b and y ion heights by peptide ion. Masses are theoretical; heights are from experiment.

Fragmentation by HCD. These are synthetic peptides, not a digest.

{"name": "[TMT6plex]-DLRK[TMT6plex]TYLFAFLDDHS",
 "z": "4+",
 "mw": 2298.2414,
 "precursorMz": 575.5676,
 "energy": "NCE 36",
 "productMz": [243.11, 345.20, 358.14, 412.59, 450.28, 473.16, 499.31, 522.99, 572.01, 586.25, 609.70, 618.38, 648.04, 652.36, 674.92, 686.39, 733.32, 748.46, 783.97, 804.35, 857.51],
 "RelativeIntensity": [15, 44, 11, 1, 5, 3, 9, 21, 22, 4, 10, 2, 55, 15, 4, 100, 4, 8, 13, 3, 22],
 "label": ["y2", "b1", "y3", "b6+++", "b7+++", "y4", "b8+++", "b9+++", "b10+++", "y5", "b11+++", "b6++", "b12+++", "y14+++", "b7++", "b13+++", "y6", "b8++", "b9++", "y7", "b10++"]}

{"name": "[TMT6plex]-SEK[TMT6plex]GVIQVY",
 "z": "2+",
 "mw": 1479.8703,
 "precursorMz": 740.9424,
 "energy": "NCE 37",
 "productMz": [182.08, 281.15, 317.20, 430.77, 446.24, 480.30, 536.84, 600.87, 650.41, 860.52, 959.59, 1035.64, 1072.68, 1200.74],
 "RelativeIntensity": [7, 3, 4, 16, 6, 63, 55, 100, 14, 7, 10, 1, 6, 3],
 "label": ["y1", "y2", "b1", "b4++", "b2", "b5++", "b6++", "b7++", "b8++", "b4", "b5", "y7", "b6", "b7"]}

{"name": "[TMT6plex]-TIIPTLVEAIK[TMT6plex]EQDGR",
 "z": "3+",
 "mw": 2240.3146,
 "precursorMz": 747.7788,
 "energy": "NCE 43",
 "productMz": [175.12, 232.14, 331.22, 347.17, 444.30, 475.23, 481.27, 557.39, 604.27, 654.44, 755.49, 794.45, 842.98, 868.57, 899.52, 961.53, 967.64, 1074.61, 1096.68, 1145.65, 1167.72, 1274.69, 1373.76, 1486.84, 1684.94],
 "RelativeIntensity": [27, 100, 76, 15, 78, 8, 1, 61, 3, 2, 17, 1, 3, 7, 2, 3, 1, 2, 2, 4, 2, 3, 2, 1, 3],
 "label": ["y1", "y2", "b1", "y3", "b2", "y4", "y6++", "b3", "y5", "b4", "b5", "y12++", "y13++", "b6", "y14++", "y6", "b7", "y7", "b8", "y8", "b9", "y9", "y10", "y11", "y13"]}

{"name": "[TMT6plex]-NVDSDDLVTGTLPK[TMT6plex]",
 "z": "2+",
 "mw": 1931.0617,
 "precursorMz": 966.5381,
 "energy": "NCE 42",
 "productMz": [344.21, 376.28, 443.28, 473.33, 558.31, 586.41, 645.34, 687.46, 744.48, 760.37, 845.53, 875.39, 988.48, 1087.55, 1188.59, 1245.62],
 "RelativeIntensity": [53, 24, 18, 100, 41, 8, 4, 2, 3, 16, 4, 63, 20, 7, 1, 1],
 "label": ["b1", "y1", "b2", "y2", "b3", "y3", "b4", "y4", "y5", "b5", "y6", "b6", "b7", "b8", "b9", "b10"]}

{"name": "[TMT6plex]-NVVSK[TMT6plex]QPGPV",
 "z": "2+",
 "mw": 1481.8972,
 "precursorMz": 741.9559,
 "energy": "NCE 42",
 "productMz": [215.14, 272.16, 344.21, 369.21, 443.28, 493.82, 497.27, 542.35, 557.85, 606.38, 629.38, 634.89, 683.42, 854.53, 941.56, 986.64, 1040.63, 1114.70],
 "RelativeIntensity": [82, 38, 100, 32, 91, 52, 3, 74, 94, 8, 34, 34, 5, 6, 19, 12, 10, 14],
 "label": ["y2", "y3", "b1", "y4", "b2", "b5++", "y5", "b3", "b6++", "b7++", "b4", "b8++", "b9++", "y6", "y7", "b5", "y8", "b6"]}

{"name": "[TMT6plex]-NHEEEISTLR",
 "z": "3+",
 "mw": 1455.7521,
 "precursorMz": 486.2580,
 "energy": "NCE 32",
 "productMz": [175.12, 241.14, 288.20, 295.19, 305.66, 344.21, 370.18, 389.25, 434.70, 476.28, 481.27, 491.25, 534.76, 557.28, 589.37, 610.31, 718.41, 739.36, 847.45, 868.40, 976.49],
 "RelativeIntensity": [23, 47, 7, 1, 74, 36, 80, 15, 76, 100, 86, 7, 2, 2, 55, 13, 48, 8, 43, 14, 8],
 "label": ["y1", "b2++", "y2", "y5++", "b3++", "b1", "b4++", "y3", "b5++", "y4", "b2", "b6++", "b7++", "y9++", "y5", "b3", "y6", "b4", "y7", "b5", "y8"]}

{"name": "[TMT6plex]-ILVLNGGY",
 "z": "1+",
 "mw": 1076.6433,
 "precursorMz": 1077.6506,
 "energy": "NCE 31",
 "productMz": [343.25, 410.17, 456.34, 523.25, 555.41, 668.49, 735.40, 782.53, 839.56, 896.58],
 "RelativeIntensity": [37, 2, 78, 2, 100, 52, 2, 32, 14, 12],
 "label": ["b1", "y4", "b2", "y5", "b3", "b4", "y7", "b5", "b6", "b7"]}

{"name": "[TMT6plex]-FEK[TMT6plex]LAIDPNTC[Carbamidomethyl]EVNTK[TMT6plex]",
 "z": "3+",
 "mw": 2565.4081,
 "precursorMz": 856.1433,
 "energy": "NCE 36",
 "productMz": [376.28, 377.24, 432.27, 477.32, 488.82, 506.28, 524.33, 580.88, 591.37, 638.39, 646.33, 686.92, 690.43, 743.94, 794.46, 819.48, 863.54, 874.48, 939.00, 976.62, 979.51, 988.53, 1045.55, 1047.66, 1080.56, 1096.08, 1160.74, 1194.60, 1275.77, 1291.65, 1406.68],
 "RelativeIntensity": [12, 2, 4, 8, 8, 3, 23, 9, 19, 100, 3, 2, 11, 5, 3, 9, 3, 1, 5, 4, 9, 2, 1, 7, 6, 1, 4, 2, 15, 26, 3],
 "label": ["y1", "b1", "b3++", "y2", "b4++", "b2", "b5++", "b6++", "y3", "b7++", "y9++", "b8++", "y4", "b9++", "b10++", "y5", "b3", "b11++", "b12++", "b4", "y6", "b13++", "b14++", "b5", "y7", "b15++", "b6", "y8", "b7", "y9", "y10"]}

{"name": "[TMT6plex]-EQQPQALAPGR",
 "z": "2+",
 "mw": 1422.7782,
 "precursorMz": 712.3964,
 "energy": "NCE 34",
 "productMz": [175.12, 329.19, 359.21, 400.23, 487.27, 513.31, 584.35, 615.33, 712.38, 809.46, 840.44, 911.48, 937.52, 1024.56, 1065.58, 1095.60, 1249.67],
 "RelativeIntensity": [1, 3, 2, 1, 2, 1, 1, 5, 100, 5, 1, 2, 1, 2, 2, 3, 1],
 "label": ["y1", "y3", "b1", "y4", "b2", "y5", "y6", "b3", "b4", "y8", "b5", "b6", "y9", "b7", "y10", "b8", "b10"]}

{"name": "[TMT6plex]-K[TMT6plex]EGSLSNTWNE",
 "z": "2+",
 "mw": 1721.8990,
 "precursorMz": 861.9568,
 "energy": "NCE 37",
 "productMz": [148.06, 262.10, 487.31, 530.82, 587.43, 587.85, 638.37, 716.47, 731.41, 773.49, 788.43, 860.52, 973.61, 1060.64, 1174.68, 1275.73],
 "RelativeIntensity": [5, 18, 24, 49, 25, 100, 47, 17, 6, 7, 4, 16, 13, 10, 22, 7],
 "label": ["y1", "y2", "b5++", "b6++", "b1", "b7++", "b8++", "b2", "b9++", "b3", "b10++", "b4", "b5", "b6", "b7", "b8"]}

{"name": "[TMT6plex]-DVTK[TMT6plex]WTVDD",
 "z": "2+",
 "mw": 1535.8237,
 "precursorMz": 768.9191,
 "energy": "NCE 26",
 "productMz": [249.07, 345.20, 444.27, 451.79, 544.83, 595.35, 635.27, 644.89, 702.40, 902.57, 992.53, 1093.57, 1192.64],
 "RelativeIntensity": [1, 14, 7, 14, 18, 33, 1, 38, 100, 2, 2, 3, 4],
 "label": ["y2", "b1", "b2", "b4++", "b5++", "b6++", "y5", "b7++", "b8++", "b4", "y6", "y7", "y8"]}

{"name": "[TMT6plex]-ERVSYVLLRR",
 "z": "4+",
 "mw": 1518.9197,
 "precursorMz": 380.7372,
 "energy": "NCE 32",
 "productMz": [166.11, 175.12, 222.66, 258.16, 279.20, 307.69, 328.73, 331.22, 351.21, 359.21, 387.91, 410.26, 432.74, 444.30, 449.28, 453.78, 482.28, 503.31, 538.82, 557.39, 581.36, 595.36, 656.46, 701.41, 864.48, 963.55, 1076.63],
 "RelativeIntensity": [1, 90, 4, 32, 11, 4, 28, 13, 36, 19, 19, 41, 77, 12, 32, 100, 78, 33, 38, 10, 2, 10, 2, 3, 8, 8, 3],
 "label": ["y2++", "y1", "y3++", "b2++", "y4++", "b3++", "y5++", "y2", "b4++", "b1", "y9+++", "y6++", "b5++", "y3", "b9+++", "y7++", "b6++", "y8++", "b7++", "y4", "y9++", "b8++", "y5", "b4", "b5", "b6", "b7"]}